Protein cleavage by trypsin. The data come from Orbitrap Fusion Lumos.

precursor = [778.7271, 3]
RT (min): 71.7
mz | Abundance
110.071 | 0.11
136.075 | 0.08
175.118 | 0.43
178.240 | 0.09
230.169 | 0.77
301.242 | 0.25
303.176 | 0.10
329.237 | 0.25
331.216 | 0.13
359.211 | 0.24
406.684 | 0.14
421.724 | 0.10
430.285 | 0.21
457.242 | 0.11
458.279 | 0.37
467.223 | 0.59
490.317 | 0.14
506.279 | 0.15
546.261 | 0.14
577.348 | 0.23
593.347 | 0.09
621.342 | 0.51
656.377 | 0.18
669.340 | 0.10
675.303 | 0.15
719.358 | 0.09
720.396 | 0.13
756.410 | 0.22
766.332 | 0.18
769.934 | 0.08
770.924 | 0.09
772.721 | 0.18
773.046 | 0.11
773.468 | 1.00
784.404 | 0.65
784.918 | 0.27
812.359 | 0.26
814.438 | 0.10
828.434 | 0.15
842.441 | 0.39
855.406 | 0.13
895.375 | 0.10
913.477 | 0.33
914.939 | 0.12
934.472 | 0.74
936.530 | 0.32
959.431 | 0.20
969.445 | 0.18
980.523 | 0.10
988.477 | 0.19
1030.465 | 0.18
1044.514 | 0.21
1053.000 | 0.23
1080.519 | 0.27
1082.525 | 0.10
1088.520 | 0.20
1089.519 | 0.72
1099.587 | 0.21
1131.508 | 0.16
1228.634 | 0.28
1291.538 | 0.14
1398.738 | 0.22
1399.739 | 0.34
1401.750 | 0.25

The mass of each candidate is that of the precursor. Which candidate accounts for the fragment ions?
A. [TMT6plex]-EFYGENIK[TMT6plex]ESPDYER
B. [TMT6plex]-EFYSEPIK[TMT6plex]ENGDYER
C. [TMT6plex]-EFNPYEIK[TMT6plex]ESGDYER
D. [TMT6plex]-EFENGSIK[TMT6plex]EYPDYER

A. b and y ions with a match: 17 for A, 9 for B, 8 for C and 9 for D.

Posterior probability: 99%
Explained peaks:
- 230.17: intact tag
- 934.47: b12++
- 467.22: y3
- 175.12: y1
- 784.92: b9++
- 1080.52: b14++
- 359.21: b1
- 988.48: y14++
- 772.72: parent-H2O+++
- 766.33: y6
- 969.45: b6
- 506.28: b2
- 828.43: b10++
- 720.40: b8++
- 855.41: b5
- 331.22: a1
- 914.94: y13++
- 773.05: parent-NH3+++
- 1082.53: b7
- 895.38: y7
- 669.34: b3
- 136.08: imm Y